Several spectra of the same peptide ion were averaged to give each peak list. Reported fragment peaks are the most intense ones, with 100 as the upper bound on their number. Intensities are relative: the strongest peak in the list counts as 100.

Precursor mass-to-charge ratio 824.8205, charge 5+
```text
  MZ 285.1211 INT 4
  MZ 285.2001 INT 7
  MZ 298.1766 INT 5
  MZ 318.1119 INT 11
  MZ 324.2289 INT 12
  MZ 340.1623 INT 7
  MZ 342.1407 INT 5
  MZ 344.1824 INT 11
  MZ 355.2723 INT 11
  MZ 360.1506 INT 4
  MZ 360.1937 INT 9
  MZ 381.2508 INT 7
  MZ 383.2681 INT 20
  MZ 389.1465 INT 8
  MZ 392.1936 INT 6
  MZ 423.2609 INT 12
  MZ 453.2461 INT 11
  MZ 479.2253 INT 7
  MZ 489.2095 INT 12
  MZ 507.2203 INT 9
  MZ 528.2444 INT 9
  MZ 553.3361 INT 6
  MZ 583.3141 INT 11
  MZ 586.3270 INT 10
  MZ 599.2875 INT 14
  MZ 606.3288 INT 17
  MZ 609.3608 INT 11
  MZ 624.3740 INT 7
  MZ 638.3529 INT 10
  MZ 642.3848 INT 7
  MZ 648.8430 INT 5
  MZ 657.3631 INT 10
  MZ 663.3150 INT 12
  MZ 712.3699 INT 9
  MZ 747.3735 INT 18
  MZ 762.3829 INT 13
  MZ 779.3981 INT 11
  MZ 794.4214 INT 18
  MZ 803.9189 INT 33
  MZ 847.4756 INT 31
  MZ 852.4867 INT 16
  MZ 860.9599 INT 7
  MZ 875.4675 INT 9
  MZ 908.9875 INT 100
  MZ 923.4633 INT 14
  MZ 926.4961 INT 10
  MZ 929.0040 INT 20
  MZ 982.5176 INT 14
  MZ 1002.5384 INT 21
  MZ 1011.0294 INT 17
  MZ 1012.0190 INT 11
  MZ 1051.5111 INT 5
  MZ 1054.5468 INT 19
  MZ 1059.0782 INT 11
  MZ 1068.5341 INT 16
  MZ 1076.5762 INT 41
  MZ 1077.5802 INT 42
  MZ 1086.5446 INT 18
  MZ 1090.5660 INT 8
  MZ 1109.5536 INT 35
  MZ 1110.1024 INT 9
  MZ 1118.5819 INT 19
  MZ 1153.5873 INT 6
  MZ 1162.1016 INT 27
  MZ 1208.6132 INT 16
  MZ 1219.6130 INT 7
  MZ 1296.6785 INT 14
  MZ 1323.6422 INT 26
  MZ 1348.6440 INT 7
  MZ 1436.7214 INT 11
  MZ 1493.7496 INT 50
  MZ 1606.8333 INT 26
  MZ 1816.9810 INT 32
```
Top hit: LAVVSTANQDSPLMGEAISGASGFPILGLDVWEHAYYLK (0.99)
Theoretical neutral mass: 4119.0663 Da
Matched intensity: 63%
Peak identities: 423.2609 -> y3, 586.3270 -> y4, 657.3631 -> y5, 794.4214 -> y6, 923.4633 -> y7, 1109.5536 -> y8, 1208.6132 -> y9, 1323.6422 -> y10, 1436.7214 -> y11, 1493.7496 -> y12, 747.3735 -> y12++, 1606.8333 -> y13, 803.9189 -> y13++, 1816.9810 -> y15, 908.9875 -> y15++, 606.3288 -> y15+++, 982.5176 -> y16++, 1011.0294 -> y17++, 1054.5468 -> y18++, 1118.5819 -> y20++, 1162.1016 -> y21++, 383.2681 -> b4, 642.3848 -> b7, 1086.5446 -> b11, 1296.6785 -> b13, 1153.5873 -> y21-NH3++, 553.3361 -> b6-H2O, 624.3740 -> b7-H2O, 1068.5341 -> b11-H2O, 355.2723 -> a4, 298.1766 -> int SPL, 318.1119 -> int MGE, 324.2289 -> int PIL, 381.2508 -> int PILG, 389.1465 -> int MGEA, 528.2444 -> int PLMGE, 599.2875 -> int PLMGEA, 609.3608 -> int PILGLD

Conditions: Sample from Escherichia coli. The fragmentation method was HCD.